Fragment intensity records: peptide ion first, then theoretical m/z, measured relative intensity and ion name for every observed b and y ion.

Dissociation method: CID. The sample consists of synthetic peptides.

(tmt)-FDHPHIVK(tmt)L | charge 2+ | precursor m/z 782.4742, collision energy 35
(377.24, 0.070)[b1] (419.79, 0.020)[y5^2+] (488.76, 0.010)[b6^2+]
(489.36, 0.150)[y2] (492.27, 1.000)[b2] (536.85, 0.010)[y7^2+]
(588.43, 0.230)[y3] (594.36, 0.020)[y8^2+] (629.32, 0.460)[b3]
(701.51, 0.130)[y4] (716.93, 0.440)[b8^2+] (726.38, 0.190)[b4]
(838.57, 0.290)[y5] (863.44, 0.080)[b5] (935.62, 0.700)[y6]
(976.52, 0.110)[b6] (1072.68, 0.450)[y7] (1075.59, 0.110)[b7]
(1187.71, 0.040)[y8]

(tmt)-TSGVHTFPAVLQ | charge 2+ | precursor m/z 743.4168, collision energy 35
(260.16, 0.030)[y2] (359.23, 0.010)[y3] (406.73, 0.030)[b6^2+]
(430.27, 0.010)[y4] (480.26, 0.120)[b7^2+] (506.28, 0.020)[y9^2+]
(527.32, 0.260)[y5] (528.79, 0.090)[b8^2+] (564.31, 0.360)[b9^2+]
(574.34, 0.050)[b4] (613.84, 0.950)[b10^2+] (670.38, 1.000)[b11^2+]
(674.39, 0.060)[y6] (711.40, 0.120)[b5] (775.43, 0.020)[y7]
(812.45, 0.090)[b6] (912.49, 0.020)[y8] (959.51, 0.450)[b7]
(1056.57, 0.010)[b8] (1127.60, 0.030)[b9] (1226.67, 0.050)[b10]
(1339.76, 0.020)[b11]

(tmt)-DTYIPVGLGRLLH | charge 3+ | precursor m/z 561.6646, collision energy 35
(269.16, 0.010)[y2] (354.73, 0.010)[y6^2+] (383.24, 0.070)[y7^2+]
(432.77, 0.010)[y8^2+] (446.24, 0.020)[b2] (481.30, 0.660)[y9^2+]
(538.35, 0.020)[y4] (595.37, 0.140)[y5] (609.31, 0.250)[b3]
(651.37, 0.030)[b10^2+] (708.45, 0.140)[y6] (722.39, 0.700)[b4]
(764.46, 1.000)[b12^2+] (765.47, 0.510)[y7] (864.54, 0.060)[y8]
(918.51, 0.020)[b6] (961.59, 0.130)[y9] (975.53, 0.040)[b7]

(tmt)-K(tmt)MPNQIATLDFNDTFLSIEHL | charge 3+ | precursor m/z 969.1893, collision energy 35
(359.74, 0.035)[b2^2+] (398.20, 0.053)[y3] (408.26, 0.018)[b3^2+]
(465.29, 0.088)[b4^2+] (511.29, 0.053)[y4] (529.32, 0.368)[b5^2+]
(537.78, 0.035)[y9^2+] (585.86, 0.298)[b6^2+] (587.43, 0.211)[b1]
(598.32, 0.175)[y5] (621.38, 0.632)[b7^2+] (668.33, 0.035)[y11^2+]
(671.90, 0.597)[b8^2+] (711.40, 0.175)[y6] (718.47, 0.175)[b2]
(725.85, 0.298)[y12^2+] (728.44, 0.228)[b9^2+] (782.39, 0.263)[y13^2+]
(785.96, 0.702)[b10^2+] (815.52, 0.105)[b3] (832.91, 0.123)[y14^2+]
(858.47, 0.193)[y7] (859.49, 0.386)[b11^2+] (868.43, 0.193)[y15^2+]
(916.51, 0.456)[b12^2+] (924.97, 1.000)[y16^2+] (929.56, 0.105)[b4]
(959.52, 0.158)[y8] (974.02, 0.123)[b13^2+] (989.00, 0.070)[y17^2+]
(1024.55, 0.246)[b14^2+] (1046.02, 0.053)[y18^2+] (1057.62, 0.088)[b5]
(1074.55, 0.158)[y9] (1094.55, 0.088)[y19^2+] (1098.08, 0.333)[b15^2+]
(1154.62, 0.421)[b16^2+] (1160.07, 0.018)[y20^2+] (1170.71, 0.088)[b6]
(1188.59, 0.368)[y10] (1198.14, 0.281)[b17^2+] (1241.74, 0.158)[b7]
(1254.68, 0.105)[b18^2+] (1319.20, 0.316)[b19^2+] (1335.66, 0.211)[y11]
(1342.79, 0.105)[b8] (1387.73, 0.035)[b20^2+] (1450.68, 0.228)[y12]
(1455.88, 0.035)[b9] (1563.77, 0.088)[y13] (1570.90, 0.018)[b10]
(1664.82, 0.105)[y14] (1717.97, 0.035)[b11] (1735.85, 0.105)[y15]

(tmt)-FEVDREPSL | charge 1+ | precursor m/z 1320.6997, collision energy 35
(377.24, 0.030)[b1] (506.28, 0.200)[b2] (601.33, 1.000)[y5]
(605.35, 0.120)[b3] (716.36, 0.040)[y6] (720.38, 0.600)[b4]
(815.43, 0.320)[y7] (876.48, 0.420)[b5] (944.47, 0.060)[y8]
(1005.52, 0.680)[b6] (1102.57, 0.020)[b7] (1189.61, 0.140)[b8]

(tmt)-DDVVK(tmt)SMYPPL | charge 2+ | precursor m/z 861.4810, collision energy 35
(326.21, 0.230)[y3] (345.20, 0.230)[b1] (460.22, 0.100)[b2]
(489.27, 0.050)[y4] (508.31, 0.050)[b5^2+] (551.83, 0.060)[b6^2+]
(559.29, 0.050)[b3] (617.35, 0.560)[b7^2+] (620.31, 0.010)[y5]
(631.87, 0.020)[y9^2+] (658.36, 0.040)[b4] (689.39, 0.050)[y10^2+]
(698.88, 1.000)[b8^2+] (707.34, 0.020)[y6] (747.41, 0.270)[b9^2+]
(795.93, 0.200)[b10^2+] (1015.62, 0.040)[b5] (1064.60, 0.030)[y7]
(1102.65, 0.050)[b6] (1163.67, 0.030)[y8] (1233.69, 0.090)[b7]
(1262.74, 0.060)[y9] (1377.76, 0.040)[y10] (1396.75, 0.540)[b8]
(1493.81, 0.080)[b9]

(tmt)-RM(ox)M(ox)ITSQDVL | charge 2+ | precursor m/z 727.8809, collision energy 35
(386.27, 0.020)[b1] (447.74, 0.010)[b5^2+] (474.26, 0.010)[y4]
(491.26, 0.010)[b6^2+] (555.29, 0.050)[b7^2+] (612.80, 1.000)[b8^2+]
(662.34, 0.410)[y6] (680.34, 0.040)[b3] (793.43, 0.020)[b4]
(894.47, 0.010)[b5] (981.51, 0.010)[b6] (1109.56, 0.010)[b7]

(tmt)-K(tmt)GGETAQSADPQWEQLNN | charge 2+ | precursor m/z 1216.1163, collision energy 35
(587.43, 0.020)[b1] (644.45, 0.010)[b2] (702.38, 0.120)[b10^2+]
(803.37, 0.020)[y6] (814.94, 0.050)[b12^2+] (830.51, 0.040)[b4]
(907.98, 0.050)[b13^2+] (931.56, 0.020)[b5] (972.50, 0.100)[b14^2+]
(1002.60, 0.050)[b6] (1028.48, 0.250)[y8] (1036.53, 0.180)[b15^2+]
(1093.07, 0.120)[b16^2+] (1130.66, 0.070)[b7] (1143.51, 0.010)[y9]
(1150.09, 0.180)[b17^2+] (1288.73, 0.070)[b9] (1403.75, 1.000)[b10]
(1628.86, 0.050)[b12] (1814.94, 0.020)[b13] (1943.99, 0.020)[b14]

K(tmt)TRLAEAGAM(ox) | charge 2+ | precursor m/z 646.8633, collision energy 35
(464.79, 0.030)[b6^2+] (500.31, 0.010)[b7^2+] (528.82, 0.020)[b8^2+]
(564.34, 0.060)[b9^2+] (565.23, 0.020)[y6] (615.41, 1.000)[b3]

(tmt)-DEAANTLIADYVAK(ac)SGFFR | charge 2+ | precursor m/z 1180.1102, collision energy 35
(345.20, 0.070)[b1] (469.26, 0.010)[y3] (474.24, 0.180)[b2]
(526.28, 0.040)[y4] (545.28, 0.180)[b3] (613.31, 0.110)[y5]
(616.31, 0.170)[b4] (730.36, 0.230)[b5] (783.41, 0.110)[y6]
(815.44, 0.010)[y14^2+] (831.40, 0.230)[b6] (854.45, 0.250)[y7]
(872.46, 0.010)[y15^2+] (917.48, 0.020)[b15^2+] (943.49, 0.010)[y17^2+]
(944.49, 0.370)[b7] (945.99, 0.170)[b16^2+] (953.52, 0.120)[y8]
(1057.57, 0.480)[b8] (1116.58, 1.000)[y9] (1128.61, 0.150)[b9]
(1231.61, 0.220)[y10] (1243.64, 0.580)[b10] (1302.65, 0.570)[y11]
(1406.70, 0.090)[b11] (1415.73, 0.350)[y12] (1505.77, 0.120)[b12]
(1528.82, 0.190)[y13] (1576.81, 0.070)[b13] (1629.86, 0.130)[y14]
(1743.91, 0.120)[y15] (1746.91, 0.070)[b14] (1814.94, 0.080)[y16]
(1833.94, 0.020)[b15] (1885.98, 0.090)[y17]

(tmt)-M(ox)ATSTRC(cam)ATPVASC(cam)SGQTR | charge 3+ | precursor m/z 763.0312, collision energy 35
(276.17, 0.032)[y2] (377.21, 0.159)[b1] (398.17, 0.032)[y7^2+]
(404.23, 0.016)[y3] (433.69, 0.016)[y8^2+] (447.24, 0.222)[b6^2+]
(448.24, 0.111)[b2] (461.25, 0.127)[y4] (483.23, 0.032)[y9^2+]
(527.25, 0.111)[b7^2+] (531.75, 0.460)[y10^2+] (548.28, 0.175)[y5]
(549.29, 0.190)[b3] (562.77, 0.143)[b8^2+] (582.28, 0.286)[y11^2+]
(613.30, 0.746)[b9^2+] (617.80, 0.048)[y12^2+] (636.32, 0.111)[b4]
(661.82, 0.079)[b10^2+] (697.81, 0.175)[y13^2+] (708.31, 0.143)[y6]
(711.36, 1.000)[b11^2+] (737.37, 0.333)[b5] (746.88, 0.317)[b12^2+]
(775.86, 0.127)[y14^2+] (790.39, 0.063)[b13^2+] (795.34, 0.317)[y7]
(826.39, 0.063)[y15^2+] (866.38, 0.524)[y8] (870.41, 0.603)[b14^2+]
(893.47, 0.016)[b6] (913.92, 0.079)[b15^2+] (920.43, 0.270)[y17^2+]
(942.43, 0.079)[b16^2+] (955.94, 0.365)[y18^2+] (965.45, 0.127)[y9]
(1006.46, 0.190)[b17^2+] (1056.99, 0.190)[b18^2+] (1062.50, 0.984)[y10]
(1124.54, 0.016)[b8] (1163.55, 0.175)[y11] (1225.59, 0.079)[b9]
(1234.58, 0.095)[y12] (1394.62, 0.175)[y13] (1421.71, 0.016)[b11]